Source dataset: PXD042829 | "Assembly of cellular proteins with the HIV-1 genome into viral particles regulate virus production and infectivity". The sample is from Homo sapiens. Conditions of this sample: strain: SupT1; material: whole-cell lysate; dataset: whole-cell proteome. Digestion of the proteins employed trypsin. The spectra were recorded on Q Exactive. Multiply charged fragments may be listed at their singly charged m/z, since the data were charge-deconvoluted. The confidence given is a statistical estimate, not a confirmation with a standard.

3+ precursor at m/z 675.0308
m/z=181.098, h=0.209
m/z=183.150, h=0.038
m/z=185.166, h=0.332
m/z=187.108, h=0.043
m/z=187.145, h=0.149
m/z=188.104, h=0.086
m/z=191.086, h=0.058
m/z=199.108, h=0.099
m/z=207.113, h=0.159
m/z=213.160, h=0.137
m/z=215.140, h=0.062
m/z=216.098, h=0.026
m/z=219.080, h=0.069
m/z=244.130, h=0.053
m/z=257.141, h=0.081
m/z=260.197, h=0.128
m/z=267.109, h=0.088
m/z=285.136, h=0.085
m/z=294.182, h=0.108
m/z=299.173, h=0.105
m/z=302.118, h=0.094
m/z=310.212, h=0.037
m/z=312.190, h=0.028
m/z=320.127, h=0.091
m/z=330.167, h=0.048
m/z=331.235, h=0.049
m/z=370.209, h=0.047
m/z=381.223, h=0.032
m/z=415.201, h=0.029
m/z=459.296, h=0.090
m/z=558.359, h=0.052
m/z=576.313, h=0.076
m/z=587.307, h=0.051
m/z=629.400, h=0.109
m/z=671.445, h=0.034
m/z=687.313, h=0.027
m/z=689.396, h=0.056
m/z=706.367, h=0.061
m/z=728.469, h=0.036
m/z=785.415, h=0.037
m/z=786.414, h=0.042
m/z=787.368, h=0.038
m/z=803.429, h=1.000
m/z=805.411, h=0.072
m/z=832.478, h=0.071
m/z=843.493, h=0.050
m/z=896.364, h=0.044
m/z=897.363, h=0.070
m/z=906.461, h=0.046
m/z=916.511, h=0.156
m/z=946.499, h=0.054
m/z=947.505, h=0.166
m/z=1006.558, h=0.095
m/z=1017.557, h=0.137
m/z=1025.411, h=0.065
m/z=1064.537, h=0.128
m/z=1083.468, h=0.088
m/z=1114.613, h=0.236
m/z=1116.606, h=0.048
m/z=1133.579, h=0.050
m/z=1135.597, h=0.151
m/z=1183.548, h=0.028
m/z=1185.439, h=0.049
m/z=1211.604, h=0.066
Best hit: IVSMTLDKEYDVAVQAIK - 0.99
Chemical formula: C90H151N21O29S | Calculated monoisotopic mass: 2022.0707 Da | Matched intensity: 27% | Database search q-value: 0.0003 | From protein: Cohesin subunit SA-2 (STAG2, Q8N3U4) | Protein positions: 375-392 | Measured neutral mass: 2022.071 Da
Fragment matches:
m/z=181.098, h=0.209, ann=n/a
m/z=183.150, h=0.038, ann=n/a
m/z=185.166, h=0.332, ann=a(2)
m/z=187.108, h=0.043, ann=n/a
m/z=187.145, h=0.149, ann=n/a
m/z=188.104, h=0.086, ann=n/a
m/z=191.086, h=0.058, ann=n/a
m/z=199.108, h=0.099, ann=n/a
m/z=207.113, h=0.159, ann=n/a
m/z=213.160, h=0.137, ann=b(2)
m/z=215.140, h=0.062, ann=n/a
m/z=216.098, h=0.026, ann=n/a
m/z=219.080, h=0.069, ann=n/a
m/z=244.130, h=0.053, ann=n/a
m/z=257.141, h=0.081, ann=n/a
m/z=260.197, h=0.128, ann=y(2)
m/z=267.109, h=0.088, ann=n/a
m/z=285.136, h=0.085, ann=n/a
m/z=294.182, h=0.108, ann=n/a
m/z=299.173, h=0.105, ann=internal-AVQ
m/z=302.118, h=0.094, ann=internal-SMT-H2O
m/z=310.212, h=0.037, ann=n/a
m/z=312.190, h=0.028, ann=n/a
m/z=320.127, h=0.091, ann=internal-SMT
m/z=330.167, h=0.048, ann=internal-TLD
m/z=331.235, h=0.049, ann=y(3)
m/z=370.209, h=0.047, ann=internal-AVQA
m/z=381.223, h=0.032, ann=n/a
m/z=415.201, h=0.029, ann=n/a
m/z=459.296, h=0.090, ann=y(4)
m/z=558.359, h=0.052, ann=y(5)
m/z=576.313, h=0.076, ann=n/a
m/z=587.307, h=0.051, ann=n/a
m/z=629.400, h=0.109, ann=y(6)
m/z=671.445, h=0.034, ann=n/a
m/z=687.313, h=0.027, ann=n/a
m/z=689.396, h=0.056, ann=n/a
m/z=706.367, h=0.061, ann=n/a
m/z=728.469, h=0.036, ann=y(7)
m/z=785.415, h=0.037, ann=n/a
m/z=786.414, h=0.042, ann=n/a
m/z=787.368, h=0.038, ann=n/a
m/z=803.429, h=1.000, ann=n/a
m/z=805.411, h=0.072, ann=n/a
m/z=832.478, h=0.071, ann=n/a
m/z=843.493, h=0.050, ann=y(8)
m/z=896.364, h=0.044, ann=n/a
m/z=897.363, h=0.070, ann=n/a
m/z=906.461, h=0.046, ann=n/a
m/z=916.511, h=0.156, ann=n/a
m/z=946.499, h=0.054, ann=y(17)-H2O(2+)
m/z=947.505, h=0.166, ann=n/a
m/z=1006.558, h=0.095, ann=y(9)
m/z=1017.557, h=0.137, ann=n/a
m/z=1025.411, h=0.065, ann=n/a
m/z=1064.537, h=0.128, ann=n/a
m/z=1083.468, h=0.088, ann=n/a
m/z=1114.613, h=0.236, ann=n/a
m/z=1116.606, h=0.048, ann=n/a
m/z=1133.579, h=0.050, ann=n/a
m/z=1135.597, h=0.151, ann=y(10)
m/z=1183.548, h=0.028, ann=n/a
m/z=1185.439, h=0.049, ann=n/a
m/z=1211.604, h=0.066, ann=n/a